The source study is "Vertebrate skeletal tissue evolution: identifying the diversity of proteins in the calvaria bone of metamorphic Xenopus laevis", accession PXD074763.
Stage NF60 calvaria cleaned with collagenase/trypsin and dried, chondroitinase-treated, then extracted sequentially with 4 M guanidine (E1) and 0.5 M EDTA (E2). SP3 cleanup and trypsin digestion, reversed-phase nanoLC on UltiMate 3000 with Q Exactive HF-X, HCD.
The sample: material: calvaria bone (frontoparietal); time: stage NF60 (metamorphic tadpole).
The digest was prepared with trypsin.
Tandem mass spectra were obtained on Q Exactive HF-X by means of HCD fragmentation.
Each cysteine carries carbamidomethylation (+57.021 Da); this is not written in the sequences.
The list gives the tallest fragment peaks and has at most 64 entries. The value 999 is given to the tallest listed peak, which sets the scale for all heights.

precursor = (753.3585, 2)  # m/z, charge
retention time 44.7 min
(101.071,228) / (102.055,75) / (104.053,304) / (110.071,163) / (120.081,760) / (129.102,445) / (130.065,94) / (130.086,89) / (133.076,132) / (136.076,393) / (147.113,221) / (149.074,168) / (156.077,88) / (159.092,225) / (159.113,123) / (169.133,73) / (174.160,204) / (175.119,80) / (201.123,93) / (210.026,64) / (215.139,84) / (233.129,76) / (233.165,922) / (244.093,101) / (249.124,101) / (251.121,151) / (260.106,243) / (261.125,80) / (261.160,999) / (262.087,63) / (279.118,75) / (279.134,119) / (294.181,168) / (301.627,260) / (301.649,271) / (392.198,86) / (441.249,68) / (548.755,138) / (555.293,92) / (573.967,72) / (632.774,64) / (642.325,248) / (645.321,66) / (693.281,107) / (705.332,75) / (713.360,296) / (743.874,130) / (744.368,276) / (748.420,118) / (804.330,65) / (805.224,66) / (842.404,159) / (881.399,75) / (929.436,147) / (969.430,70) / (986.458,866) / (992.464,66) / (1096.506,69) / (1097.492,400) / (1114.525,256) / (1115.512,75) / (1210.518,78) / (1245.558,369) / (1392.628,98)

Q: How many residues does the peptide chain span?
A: Residues: 13.

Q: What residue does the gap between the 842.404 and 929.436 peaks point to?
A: With a residue mass of 87.032, serine (S) matches the gap of 87.032.

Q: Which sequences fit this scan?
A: IFMQGSEASNFFK (99%)

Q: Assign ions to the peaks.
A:
- 101.07: Imm-Q
- 102.06: Imm-E
- 104.05: Imm-M
- 120.08: Imm-F
- 129.10: y1-H2O
- 130.09: y1-NH3
- 147.11: y1
- 233.17: a2
- 251.12: int(FM-CO)
- 260.11: int(MQ)
- 261.16: b2
- 279.12: int(FM)
- 294.18: y2
- 392.20: b3
- 441.25: y3
- 548.76: y10-H2O++
- 555.29: y4
- 642.33: y5
- 713.36: y6
- 842.40: y7
- 929.44: y8
- 969.43: y9-NH3
- 986.46: y9
- 1096.51: y10-H2O
- 1097.49: y10-NH3
- 1114.53: y10
- 1245.56: y11
- 1392.63: y12

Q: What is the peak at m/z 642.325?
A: m/z 642.325 corresponds to y5, i.e. the last 5 residues (SNFFK), charge 1+.

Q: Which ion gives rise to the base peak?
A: Assignment for m/z 261.160: b2, i.e. the first 2 residues (IF), charge 1+.

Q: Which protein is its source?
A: Unique cartilage matrix-associated protein (ucma.S, A0A1L8GTR6), residues 47 to 59 (shared; other genes: 2).